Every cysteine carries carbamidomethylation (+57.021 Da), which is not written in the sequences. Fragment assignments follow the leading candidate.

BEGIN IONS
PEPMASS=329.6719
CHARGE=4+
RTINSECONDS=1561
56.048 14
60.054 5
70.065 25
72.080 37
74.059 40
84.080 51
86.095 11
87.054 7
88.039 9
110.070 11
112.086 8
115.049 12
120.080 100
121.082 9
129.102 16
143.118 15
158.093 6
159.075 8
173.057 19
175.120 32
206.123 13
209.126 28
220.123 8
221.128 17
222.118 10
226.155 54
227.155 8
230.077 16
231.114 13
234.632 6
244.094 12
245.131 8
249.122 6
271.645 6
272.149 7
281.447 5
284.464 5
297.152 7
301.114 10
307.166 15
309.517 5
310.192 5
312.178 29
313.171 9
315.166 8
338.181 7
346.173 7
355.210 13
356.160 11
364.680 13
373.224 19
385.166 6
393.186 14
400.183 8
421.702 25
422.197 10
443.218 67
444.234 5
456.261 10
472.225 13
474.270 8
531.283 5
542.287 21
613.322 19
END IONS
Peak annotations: 175.120 [y1] | 312.178 [y2] | 443.218 [y3] | 542.287 [y4] | 271.645 [y4²⁺] | 613.322 [y5] | 307.166 [y5²⁺] | 364.680 [y6²⁺] | 393.186 [y7²⁺] | 421.702 [y8²⁺] | 472.225 [y9²⁺] | 226.155 [b2] | 373.224 [b3] | 474.270 [b4] | 531.283 [b5] | 158.093 [y1-NH3] | 356.160 [y6-NH3²⁺] | 209.126 [b2-NH3] | 355.210 [b3-H2O] | 456.261 [b4-H2O] | 87.054 [internal-GG-CO] | 115.049 [internal-GG] | 159.075 [internal-TG] | 173.057 [internal-GD] | 221.128 [internal-FT-CO] | 230.077 [internal-GGD] | 231.114 [internal-VM] | 244.094 [internal-GDA] | 245.131 [internal-PF] | 249.122 [internal-FT] | 301.114 [internal-GGDA] | 346.173 [internal-PFT] | 70.065 [imm P] | 72.080 [imm V] | 74.059 [imm T] | 84.080 [imm K-NH3] | 88.039 [imm D] | 110.070 [imm H] | 112.086 [imm R-NH3] | 120.080 [imm F] | 121.082 [imm F isotope]
Proposed peptides:
1. KPFTGGDAVMHR: 99%
Mods: none
Molecular formula: C57H90N18O16S
Calculated mass: 1314.6503 Da
Share of listed intensity explained: 81%
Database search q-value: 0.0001
Protein match: Extracellular solute-binding protein (rbsB-2, I3R826)
Species: Haloferax mediterranei
Neutral mass: 1314.658 Da

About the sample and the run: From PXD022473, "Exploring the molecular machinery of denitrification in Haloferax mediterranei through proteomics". Taxonomy: Haloferax mediterranei ATCC 33500. Proteins were proteolysed with trypsin. Fragmentation used: CID.